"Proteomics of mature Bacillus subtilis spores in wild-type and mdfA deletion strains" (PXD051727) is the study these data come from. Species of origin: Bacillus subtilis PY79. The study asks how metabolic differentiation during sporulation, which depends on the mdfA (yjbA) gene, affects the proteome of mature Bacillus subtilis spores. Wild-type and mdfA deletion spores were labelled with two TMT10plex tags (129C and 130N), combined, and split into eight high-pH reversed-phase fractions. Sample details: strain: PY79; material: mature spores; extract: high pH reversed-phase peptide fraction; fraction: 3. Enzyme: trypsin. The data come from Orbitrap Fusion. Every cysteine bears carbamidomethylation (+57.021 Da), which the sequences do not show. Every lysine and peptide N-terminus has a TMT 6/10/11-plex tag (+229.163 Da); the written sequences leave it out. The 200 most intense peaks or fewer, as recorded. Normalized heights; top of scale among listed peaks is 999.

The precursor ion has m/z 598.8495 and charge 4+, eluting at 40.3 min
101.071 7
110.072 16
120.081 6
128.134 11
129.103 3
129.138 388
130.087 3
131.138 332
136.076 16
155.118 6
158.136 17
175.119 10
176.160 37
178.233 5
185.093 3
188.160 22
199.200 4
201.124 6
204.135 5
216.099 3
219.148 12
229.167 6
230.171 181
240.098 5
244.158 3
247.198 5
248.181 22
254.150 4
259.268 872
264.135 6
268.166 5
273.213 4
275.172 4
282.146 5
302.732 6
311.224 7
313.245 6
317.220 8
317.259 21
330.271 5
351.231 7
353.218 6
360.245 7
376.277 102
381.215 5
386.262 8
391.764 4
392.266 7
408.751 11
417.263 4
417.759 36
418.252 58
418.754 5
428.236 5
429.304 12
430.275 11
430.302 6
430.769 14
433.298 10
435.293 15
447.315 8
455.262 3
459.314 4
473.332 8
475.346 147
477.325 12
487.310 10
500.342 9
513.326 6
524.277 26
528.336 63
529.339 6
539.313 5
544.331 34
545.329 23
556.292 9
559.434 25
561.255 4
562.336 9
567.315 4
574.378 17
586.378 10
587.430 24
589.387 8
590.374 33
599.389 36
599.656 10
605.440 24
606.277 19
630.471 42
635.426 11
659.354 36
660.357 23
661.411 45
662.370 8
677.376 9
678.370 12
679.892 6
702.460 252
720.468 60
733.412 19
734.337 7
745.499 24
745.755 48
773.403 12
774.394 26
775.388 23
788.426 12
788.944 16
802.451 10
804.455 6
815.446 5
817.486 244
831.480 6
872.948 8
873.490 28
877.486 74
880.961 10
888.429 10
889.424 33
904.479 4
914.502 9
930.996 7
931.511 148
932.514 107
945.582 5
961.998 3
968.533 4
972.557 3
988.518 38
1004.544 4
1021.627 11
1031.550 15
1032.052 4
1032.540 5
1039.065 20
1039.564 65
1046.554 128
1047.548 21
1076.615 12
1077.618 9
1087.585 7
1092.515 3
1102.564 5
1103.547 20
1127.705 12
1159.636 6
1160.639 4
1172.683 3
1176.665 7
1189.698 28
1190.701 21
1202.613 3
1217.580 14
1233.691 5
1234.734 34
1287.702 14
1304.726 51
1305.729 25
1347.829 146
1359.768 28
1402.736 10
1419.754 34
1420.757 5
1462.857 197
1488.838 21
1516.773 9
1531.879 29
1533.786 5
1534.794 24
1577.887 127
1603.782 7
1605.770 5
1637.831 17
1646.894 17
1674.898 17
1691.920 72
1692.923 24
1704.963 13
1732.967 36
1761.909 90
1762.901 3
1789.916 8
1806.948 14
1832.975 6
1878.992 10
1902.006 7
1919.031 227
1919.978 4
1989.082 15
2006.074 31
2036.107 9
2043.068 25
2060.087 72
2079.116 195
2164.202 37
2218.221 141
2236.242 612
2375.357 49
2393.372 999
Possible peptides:
1. KDNNDIKSEADVK (firm, 99%)
Formula: C92[13C]16H182N22[15N]4O33 | Error: -3.8 ppm | Explained intensity: 24% | Cleavages seen: 11 of 12 | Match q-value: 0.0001 | Source protein: L-cystine-binding protein TcyA (tcyA, P42199) | Taxon: Bacillus subtilis | Measured neutral mass: 2391.369 Da | Order not fixed by the main ion series: S8-E9
Ion assignments:
y1: 376.277
y2: 475.346
y3: 590.374
y4: 661.411
y6: 877.486
y7: 1234.734
y8: 1347.829
y9: 1462.857
b1: 587.430
b2: 702.460
b3++: 408.751
a1: 559.434
intact tag: 230.171
reporter: 128.134
reporter: 129.138
reporter: 131.138